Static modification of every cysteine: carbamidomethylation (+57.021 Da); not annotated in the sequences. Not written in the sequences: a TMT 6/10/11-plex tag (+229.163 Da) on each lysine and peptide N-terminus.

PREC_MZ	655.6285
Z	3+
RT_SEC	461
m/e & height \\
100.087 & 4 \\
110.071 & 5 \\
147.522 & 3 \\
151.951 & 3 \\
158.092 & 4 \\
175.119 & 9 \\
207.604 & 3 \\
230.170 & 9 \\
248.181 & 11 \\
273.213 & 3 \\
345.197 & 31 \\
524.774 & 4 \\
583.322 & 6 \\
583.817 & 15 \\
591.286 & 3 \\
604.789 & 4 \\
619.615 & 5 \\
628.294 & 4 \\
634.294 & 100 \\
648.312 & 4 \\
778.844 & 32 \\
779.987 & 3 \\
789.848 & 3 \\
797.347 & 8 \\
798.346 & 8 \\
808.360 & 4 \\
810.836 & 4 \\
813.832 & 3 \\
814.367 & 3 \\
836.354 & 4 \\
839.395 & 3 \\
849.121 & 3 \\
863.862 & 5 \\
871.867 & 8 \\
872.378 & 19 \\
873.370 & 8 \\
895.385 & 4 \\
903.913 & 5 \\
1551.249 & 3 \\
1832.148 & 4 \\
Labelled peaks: 158.092 is y(1)-NH3, 175.119 is y(1), 230.170 is tag ion, 345.197 is b(1), 524.774 is b(5)^2, 604.789 is b(6)^2, 634.294 is parent-CH4SO^3, 648.312 is b(7)^2, 778.844 is b(9)^2, 810.836 is y(11)^2, 813.832 is b(10)-NH3^2
Rank 1: N[+0.9840]GCKECSCTSM[+15.9949]R (near certain)
Modified residues: deamidation on N1 and oxidation on M11; Chemical formula: C69[13C]8H131N21[15N]2O28S4; Error: +0.6 ppm; Intensity explained: 56%; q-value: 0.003; Source protein: von Willebrand factor (VWF, F5XVB5); Organism: Gallus gallus; Measured neutral mass: 1963.864 Da; Order not fixed by the main ion series: G2-E5, C8-T9, S10-M11

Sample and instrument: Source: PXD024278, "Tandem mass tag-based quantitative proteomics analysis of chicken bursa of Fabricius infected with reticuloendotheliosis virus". The sample was obtained from Gallus gallus. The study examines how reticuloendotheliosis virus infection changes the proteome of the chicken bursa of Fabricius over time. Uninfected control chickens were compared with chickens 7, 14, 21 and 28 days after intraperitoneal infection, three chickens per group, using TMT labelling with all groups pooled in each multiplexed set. Conditions of this sample: strain: specific-pathogen-free chicken; material: bursa of Fabricius; fraction: 5. Peptides were produced with trypsin as the protease. Run on Q Exactive Plus, fragmented with HCD.